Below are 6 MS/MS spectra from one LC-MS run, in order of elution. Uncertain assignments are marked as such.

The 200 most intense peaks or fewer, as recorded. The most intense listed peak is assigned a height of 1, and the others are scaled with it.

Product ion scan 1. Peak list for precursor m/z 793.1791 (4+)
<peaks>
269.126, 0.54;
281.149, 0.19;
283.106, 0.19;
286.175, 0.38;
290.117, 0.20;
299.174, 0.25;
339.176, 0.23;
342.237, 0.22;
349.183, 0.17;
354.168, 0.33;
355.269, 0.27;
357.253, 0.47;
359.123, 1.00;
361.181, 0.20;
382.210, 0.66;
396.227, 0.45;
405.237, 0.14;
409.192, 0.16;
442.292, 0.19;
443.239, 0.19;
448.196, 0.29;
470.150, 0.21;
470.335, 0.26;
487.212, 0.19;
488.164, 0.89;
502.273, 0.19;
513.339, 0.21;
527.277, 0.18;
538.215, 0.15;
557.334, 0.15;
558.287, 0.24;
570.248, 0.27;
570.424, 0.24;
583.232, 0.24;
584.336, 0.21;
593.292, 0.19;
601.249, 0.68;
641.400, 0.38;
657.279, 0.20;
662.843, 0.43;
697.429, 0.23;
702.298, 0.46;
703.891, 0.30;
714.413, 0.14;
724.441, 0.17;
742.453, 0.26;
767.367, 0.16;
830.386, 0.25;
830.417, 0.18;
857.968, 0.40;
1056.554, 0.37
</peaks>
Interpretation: NDEELTKLLGGATIASGGVM[+15.9949]PNIHQHLLPK
Assignment confidence: very likely
PTMs: oxidation on M20
Calculated mass: 3168.6601 Da
Explained intensity: 43%
Protein: Histone H2A (LOC123425799, F2D4K3)
Protein's organism: Hordeum vulgare
Ion assignments: 359.123: b3, 488.164: b4, 601.249: b5, 357.253: y3, 702.298: b6, 662.843: b13-18(2+), 857.968: y16(2+), 286.175: ATI internal, 1056.554: b9, 355.269: KLL internal, 470.335: y4, 299.174: LGGA internal, 830.386: b7, 583.232: b5-18, 470.150: b4-18

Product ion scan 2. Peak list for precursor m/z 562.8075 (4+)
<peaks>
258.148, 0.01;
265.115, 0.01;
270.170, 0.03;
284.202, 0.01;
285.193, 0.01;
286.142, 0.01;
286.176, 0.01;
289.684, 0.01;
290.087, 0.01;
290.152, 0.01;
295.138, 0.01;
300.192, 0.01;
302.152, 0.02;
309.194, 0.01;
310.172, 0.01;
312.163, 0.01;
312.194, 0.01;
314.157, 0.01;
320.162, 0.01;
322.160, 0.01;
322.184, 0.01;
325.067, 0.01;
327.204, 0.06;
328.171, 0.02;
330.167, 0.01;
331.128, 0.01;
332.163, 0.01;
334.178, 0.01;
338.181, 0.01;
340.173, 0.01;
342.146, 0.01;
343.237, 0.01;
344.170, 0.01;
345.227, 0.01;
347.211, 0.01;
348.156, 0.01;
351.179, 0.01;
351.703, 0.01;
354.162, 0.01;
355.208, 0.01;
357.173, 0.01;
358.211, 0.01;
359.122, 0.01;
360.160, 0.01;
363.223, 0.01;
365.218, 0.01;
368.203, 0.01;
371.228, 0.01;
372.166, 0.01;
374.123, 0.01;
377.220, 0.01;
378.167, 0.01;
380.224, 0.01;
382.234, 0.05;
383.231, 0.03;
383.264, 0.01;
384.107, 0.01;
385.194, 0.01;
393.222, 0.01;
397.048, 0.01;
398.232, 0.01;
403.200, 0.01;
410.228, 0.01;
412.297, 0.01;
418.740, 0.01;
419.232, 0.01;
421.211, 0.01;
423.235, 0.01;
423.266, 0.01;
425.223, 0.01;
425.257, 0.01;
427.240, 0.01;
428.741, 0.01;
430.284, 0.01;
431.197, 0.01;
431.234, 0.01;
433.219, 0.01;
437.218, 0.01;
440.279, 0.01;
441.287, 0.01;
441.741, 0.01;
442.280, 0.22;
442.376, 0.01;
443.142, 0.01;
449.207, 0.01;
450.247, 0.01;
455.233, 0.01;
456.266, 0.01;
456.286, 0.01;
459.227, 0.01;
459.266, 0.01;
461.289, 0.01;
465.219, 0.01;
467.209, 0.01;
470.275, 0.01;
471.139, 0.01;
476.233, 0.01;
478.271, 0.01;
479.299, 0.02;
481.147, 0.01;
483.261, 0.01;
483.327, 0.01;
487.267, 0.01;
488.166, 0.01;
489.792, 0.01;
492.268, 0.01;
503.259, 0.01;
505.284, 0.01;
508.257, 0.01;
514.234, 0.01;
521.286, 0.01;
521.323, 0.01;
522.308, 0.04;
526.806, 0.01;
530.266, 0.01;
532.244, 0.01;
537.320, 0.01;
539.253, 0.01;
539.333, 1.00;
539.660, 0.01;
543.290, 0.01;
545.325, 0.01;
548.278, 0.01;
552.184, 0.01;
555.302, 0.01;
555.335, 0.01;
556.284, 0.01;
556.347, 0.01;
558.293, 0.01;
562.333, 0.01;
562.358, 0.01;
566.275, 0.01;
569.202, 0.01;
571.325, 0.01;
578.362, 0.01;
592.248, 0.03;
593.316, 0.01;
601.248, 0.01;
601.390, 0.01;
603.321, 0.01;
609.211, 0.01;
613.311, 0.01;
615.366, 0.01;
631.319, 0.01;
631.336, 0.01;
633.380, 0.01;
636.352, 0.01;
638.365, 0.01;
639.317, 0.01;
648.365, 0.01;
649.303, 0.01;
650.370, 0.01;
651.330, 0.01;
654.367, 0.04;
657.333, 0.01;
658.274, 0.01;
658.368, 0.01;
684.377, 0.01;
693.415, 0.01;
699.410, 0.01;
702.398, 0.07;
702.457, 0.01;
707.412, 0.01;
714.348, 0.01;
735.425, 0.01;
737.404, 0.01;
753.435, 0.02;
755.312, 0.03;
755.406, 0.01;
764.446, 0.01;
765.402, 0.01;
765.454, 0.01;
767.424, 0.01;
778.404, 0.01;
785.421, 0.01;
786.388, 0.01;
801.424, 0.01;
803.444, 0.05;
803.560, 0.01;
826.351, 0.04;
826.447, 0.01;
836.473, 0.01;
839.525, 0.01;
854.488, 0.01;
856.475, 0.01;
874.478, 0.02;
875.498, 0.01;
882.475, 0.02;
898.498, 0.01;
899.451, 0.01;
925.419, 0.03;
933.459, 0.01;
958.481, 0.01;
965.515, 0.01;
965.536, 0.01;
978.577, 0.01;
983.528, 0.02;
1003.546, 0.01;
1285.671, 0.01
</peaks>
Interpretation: MIPTKPMVVETFATYPPLGR
Assignment confidence: very likely
PTMs: none
Calculated mass: 2247.1796 Da
Explained intensity: 61%
Ion assignments: 539.333: y5, 442.280: y4, 702.398: y6, 327.204: PTK internal, 803.444: y7, 522.308: y5-17, 654.367: PTKPMV internal, 270.170: y5(2+), 874.478: y8, 328.171: PMV internal, 302.152: TFA-18 internal, 556.284: PMVVE internal, 425.257: y4-17, 365.218: PPLG internal, 427.240: PMVV internal, 312.194: IPT internal, 856.475: y8-18, 345.227: y3, 360.160: ETF-18 internal, 555.302: PTKPM internal, 330.167: VET internal, 449.207: ETFA internal, 309.194: PTK-18 internal, 421.211: TFAT internal, 650.370: b6-18, 320.162: TFA internal, 657.333: PMVVET internal, 393.222: y7-18(2+), 1003.546: y9-18, 898.498: b8, 378.167: ETF internal, 351.703: y6(2+), 425.223: b4-18, 571.325: b5, 456.266: KPMV internal, 459.227: MVVE internal, 765.402: b14-17(2+), 428.741: y8-18(2+)

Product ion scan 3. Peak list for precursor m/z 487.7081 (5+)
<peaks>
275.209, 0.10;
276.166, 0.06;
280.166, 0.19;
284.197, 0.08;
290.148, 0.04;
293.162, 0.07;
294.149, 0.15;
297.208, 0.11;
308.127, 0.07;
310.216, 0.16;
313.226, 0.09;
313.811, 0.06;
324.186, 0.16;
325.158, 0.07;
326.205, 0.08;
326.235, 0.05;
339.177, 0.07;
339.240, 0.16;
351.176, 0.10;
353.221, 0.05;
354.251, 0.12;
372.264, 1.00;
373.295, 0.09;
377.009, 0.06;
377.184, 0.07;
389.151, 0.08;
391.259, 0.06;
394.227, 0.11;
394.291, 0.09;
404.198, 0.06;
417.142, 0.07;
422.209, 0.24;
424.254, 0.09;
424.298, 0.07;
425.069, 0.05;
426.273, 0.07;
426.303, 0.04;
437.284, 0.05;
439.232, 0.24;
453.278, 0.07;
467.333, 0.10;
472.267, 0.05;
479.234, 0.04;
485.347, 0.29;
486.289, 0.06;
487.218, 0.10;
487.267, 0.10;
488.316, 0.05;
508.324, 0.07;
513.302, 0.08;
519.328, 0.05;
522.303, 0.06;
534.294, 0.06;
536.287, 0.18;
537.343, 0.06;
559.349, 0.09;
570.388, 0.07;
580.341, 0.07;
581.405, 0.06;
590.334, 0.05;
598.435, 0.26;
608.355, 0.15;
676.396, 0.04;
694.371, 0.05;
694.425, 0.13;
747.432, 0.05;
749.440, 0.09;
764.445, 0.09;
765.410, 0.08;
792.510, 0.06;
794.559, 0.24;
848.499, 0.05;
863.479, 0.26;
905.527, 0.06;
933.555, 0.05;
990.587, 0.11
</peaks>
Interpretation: LLAGVTIAHGGVIPNINPVLLPKK
Assignment confidence: toss-up
Other possibilities: LLAGVTIAHGGVLPNINPVLLPKK - long shot
I/L variants: identical fragment masses.
Ion assignments under the best match: 372.264: y3, 485.347: y4, 598.435: y5, 439.232: PNIN internal, 794.559: y7, 536.287: PNINP internal, 339.240: LPK internal, 310.216: VIP internal, 354.251: y3-18, 990.587: b11, 275.209: y2, 581.405: y5-17, 537.343: b6-18, 933.555: b10

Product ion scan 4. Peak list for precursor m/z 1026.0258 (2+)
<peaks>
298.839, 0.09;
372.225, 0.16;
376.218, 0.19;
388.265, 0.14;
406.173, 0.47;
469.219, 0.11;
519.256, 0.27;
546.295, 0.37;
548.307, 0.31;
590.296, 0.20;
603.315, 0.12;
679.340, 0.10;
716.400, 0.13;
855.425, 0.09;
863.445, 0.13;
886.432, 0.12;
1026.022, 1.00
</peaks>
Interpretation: FGIVEGLM[+15.9949]TTVHAMTATQK
Assignment confidence: very likely
PTMs: oxidation on M8
Calculated mass: 2050.0227 Da
Explained intensity: 59%
Protein: Glyceraldehyde-3-phosphate dehydrogenase 2, cytosolic (GAPC, P08477)
Protein's organism: Hordeum vulgare
Ion assignments: 1026.022: p(2+), 546.295: b5, 548.307: y5, 376.218: y3, 716.400: b7, 863.445: b8, 603.315: b6, 679.340: y6

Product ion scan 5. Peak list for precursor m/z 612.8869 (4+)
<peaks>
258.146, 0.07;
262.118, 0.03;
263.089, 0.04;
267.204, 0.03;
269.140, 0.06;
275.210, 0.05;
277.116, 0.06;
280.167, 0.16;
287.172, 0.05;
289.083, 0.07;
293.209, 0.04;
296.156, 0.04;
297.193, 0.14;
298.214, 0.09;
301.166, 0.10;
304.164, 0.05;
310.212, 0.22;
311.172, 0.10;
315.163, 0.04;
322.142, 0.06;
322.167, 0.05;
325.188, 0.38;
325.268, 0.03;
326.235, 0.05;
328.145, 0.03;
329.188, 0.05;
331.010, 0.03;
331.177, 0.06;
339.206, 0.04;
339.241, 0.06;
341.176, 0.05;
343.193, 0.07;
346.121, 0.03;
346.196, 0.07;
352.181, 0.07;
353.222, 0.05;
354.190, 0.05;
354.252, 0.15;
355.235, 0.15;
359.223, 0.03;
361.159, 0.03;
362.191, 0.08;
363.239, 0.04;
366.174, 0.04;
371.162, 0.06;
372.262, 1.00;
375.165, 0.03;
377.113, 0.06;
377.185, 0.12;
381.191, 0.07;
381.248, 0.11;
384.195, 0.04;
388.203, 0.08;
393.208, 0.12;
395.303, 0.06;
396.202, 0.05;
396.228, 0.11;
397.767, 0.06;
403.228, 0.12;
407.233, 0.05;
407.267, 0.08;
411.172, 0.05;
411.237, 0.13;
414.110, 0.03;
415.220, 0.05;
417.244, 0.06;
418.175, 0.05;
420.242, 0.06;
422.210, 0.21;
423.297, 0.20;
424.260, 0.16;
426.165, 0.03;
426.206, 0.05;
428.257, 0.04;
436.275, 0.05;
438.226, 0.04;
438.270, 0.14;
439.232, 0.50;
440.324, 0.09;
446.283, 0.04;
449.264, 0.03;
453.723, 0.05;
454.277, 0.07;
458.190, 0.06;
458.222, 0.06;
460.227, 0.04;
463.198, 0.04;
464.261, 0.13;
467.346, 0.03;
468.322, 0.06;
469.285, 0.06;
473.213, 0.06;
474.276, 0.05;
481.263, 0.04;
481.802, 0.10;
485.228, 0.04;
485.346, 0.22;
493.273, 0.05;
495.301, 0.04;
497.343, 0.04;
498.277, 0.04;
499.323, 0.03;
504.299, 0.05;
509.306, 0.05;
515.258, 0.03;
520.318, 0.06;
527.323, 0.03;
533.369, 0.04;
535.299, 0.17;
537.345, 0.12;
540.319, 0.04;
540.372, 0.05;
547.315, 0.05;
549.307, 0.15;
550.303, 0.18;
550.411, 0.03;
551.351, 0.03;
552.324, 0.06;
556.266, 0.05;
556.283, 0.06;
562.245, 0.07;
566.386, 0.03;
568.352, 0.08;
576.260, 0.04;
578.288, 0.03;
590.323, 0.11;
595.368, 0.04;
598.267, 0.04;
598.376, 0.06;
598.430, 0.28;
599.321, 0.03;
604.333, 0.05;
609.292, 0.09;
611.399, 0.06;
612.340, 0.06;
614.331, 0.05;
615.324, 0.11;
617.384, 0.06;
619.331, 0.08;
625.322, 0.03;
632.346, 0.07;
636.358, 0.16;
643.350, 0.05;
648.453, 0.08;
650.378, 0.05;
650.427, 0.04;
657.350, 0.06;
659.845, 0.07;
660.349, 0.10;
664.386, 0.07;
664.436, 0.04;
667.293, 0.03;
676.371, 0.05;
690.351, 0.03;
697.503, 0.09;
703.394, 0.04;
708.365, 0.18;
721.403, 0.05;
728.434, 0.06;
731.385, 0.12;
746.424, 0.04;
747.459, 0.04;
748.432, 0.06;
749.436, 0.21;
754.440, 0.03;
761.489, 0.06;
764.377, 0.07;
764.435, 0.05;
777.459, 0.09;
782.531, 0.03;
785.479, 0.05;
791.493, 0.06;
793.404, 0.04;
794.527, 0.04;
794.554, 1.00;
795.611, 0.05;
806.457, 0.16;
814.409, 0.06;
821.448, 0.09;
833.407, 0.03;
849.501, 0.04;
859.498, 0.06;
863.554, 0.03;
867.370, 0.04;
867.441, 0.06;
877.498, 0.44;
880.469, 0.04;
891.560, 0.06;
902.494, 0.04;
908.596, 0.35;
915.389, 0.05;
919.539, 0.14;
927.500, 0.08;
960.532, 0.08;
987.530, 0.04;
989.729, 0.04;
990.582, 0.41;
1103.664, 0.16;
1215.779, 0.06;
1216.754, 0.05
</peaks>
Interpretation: LLAGITIAHGGVIPNINPVLLPKK
Assignment confidence: near certain
PTMs: none
Calculated mass: 2447.4992 Da
Explained intensity: 33%
Ion assignments: 372.262: y3, 794.554: y7, 439.232: PNIN internal, 325.188: IPN internal, 908.596: y8, 598.430: y5, 310.212: VIP internal, 485.346: y4, 423.297: PVLL internal, 424.260: VIPN internal, 1103.664: b12, 354.252: y3-18, 355.235: b4, 438.270: IPNI internal, 311.172: NPV internal, 440.324: a5, 298.214: b3, 697.503: y6, 891.560: y8-17, 468.322: b5, 339.241: LPK internal, 275.210: y2, 1216.754: b13, 664.436: b7-18, 446.283: y8-17(2+), 551.351: b6-18

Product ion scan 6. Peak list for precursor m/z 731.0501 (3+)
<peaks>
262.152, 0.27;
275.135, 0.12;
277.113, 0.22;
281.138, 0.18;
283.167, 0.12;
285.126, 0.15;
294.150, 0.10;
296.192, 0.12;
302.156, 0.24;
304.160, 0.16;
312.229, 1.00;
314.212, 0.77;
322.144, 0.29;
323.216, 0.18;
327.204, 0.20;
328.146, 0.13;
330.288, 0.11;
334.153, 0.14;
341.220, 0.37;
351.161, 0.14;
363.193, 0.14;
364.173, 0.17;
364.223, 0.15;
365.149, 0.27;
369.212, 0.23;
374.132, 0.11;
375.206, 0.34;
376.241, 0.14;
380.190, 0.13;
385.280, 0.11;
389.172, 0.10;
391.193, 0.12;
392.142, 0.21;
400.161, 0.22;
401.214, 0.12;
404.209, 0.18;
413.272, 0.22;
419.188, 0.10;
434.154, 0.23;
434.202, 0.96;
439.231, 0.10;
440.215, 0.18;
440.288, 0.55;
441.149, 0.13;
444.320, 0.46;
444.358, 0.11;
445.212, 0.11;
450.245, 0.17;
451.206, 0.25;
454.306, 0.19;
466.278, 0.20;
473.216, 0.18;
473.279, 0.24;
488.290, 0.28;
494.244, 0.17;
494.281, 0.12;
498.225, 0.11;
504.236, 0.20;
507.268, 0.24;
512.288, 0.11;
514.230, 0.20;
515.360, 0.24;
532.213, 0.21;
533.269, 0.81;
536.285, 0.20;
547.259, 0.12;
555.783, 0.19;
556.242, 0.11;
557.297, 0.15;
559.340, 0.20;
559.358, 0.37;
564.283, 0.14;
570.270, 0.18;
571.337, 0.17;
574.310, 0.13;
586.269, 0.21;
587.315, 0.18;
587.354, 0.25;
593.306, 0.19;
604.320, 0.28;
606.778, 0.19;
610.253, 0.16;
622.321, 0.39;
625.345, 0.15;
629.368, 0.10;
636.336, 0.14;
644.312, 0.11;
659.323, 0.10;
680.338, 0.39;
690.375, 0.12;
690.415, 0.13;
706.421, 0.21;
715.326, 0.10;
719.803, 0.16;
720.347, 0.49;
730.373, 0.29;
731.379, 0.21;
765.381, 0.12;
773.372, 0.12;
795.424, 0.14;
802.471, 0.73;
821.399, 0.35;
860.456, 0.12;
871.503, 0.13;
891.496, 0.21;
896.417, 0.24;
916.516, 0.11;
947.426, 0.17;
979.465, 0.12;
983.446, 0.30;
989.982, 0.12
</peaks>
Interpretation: VLVQFEDFANHNAFDLLAK
Assignment confidence: likely
Ion assignments: 312.229: b3, 314.212: y3-17, 440.288: b4, 444.320: y4, 559.358: a5, 587.354: b5, 891.496: y8, 706.421: y6, 559.340: y5, 989.982: y17(2+)

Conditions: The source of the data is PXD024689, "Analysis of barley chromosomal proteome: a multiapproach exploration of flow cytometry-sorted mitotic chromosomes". This sample is of Hordeum vulgare origin. Conditions of this sample: strain: Morex. The protease here was trypsin. The experiment used maXis as its mass spectrometer.